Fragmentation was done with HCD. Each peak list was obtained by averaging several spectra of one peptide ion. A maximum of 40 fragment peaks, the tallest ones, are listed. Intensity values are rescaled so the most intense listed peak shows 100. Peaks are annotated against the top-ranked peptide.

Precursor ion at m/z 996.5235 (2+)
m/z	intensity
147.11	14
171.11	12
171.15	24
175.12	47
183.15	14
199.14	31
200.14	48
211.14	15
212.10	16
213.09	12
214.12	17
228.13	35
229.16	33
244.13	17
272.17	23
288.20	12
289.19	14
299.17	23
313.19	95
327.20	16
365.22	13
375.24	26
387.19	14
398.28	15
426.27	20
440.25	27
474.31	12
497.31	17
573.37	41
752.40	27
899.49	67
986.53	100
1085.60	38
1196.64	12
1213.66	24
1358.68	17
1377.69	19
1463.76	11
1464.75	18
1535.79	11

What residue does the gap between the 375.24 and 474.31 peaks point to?
Spacing 99.07 -> valine (V), residue mass 99.07.

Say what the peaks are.
171.15,a2
175.12,y1
199.14,b2
200.14,int QV-CO
212.10,int PN
214.12,int VN
228.13,int QV
288.20,y2
313.19,b3
375.24,y3
440.25,b4-H2O
474.31,y4
573.37,y5
899.49,y8
986.53,y9
1085.60,y10
1196.64,y11-NH3
1213.66,y11
1463.76,y13
1464.75,y13 13C

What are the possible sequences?
VVNI(diox)ASYQVSPNDVVSIR - secure

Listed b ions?
b2 and b3.

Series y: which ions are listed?
y1, y2, y3, y4, y5, y8, y9, y10, y11 and y13.

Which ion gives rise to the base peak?
At m/z 986.53 the ion is y9, which denotes the last 9 residues (SPNDVVSIR), charge 1+.

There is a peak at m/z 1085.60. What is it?
It is y10 at m/z 1085.60: the last 10 residues (VSPNDVVSIR), charge 1+.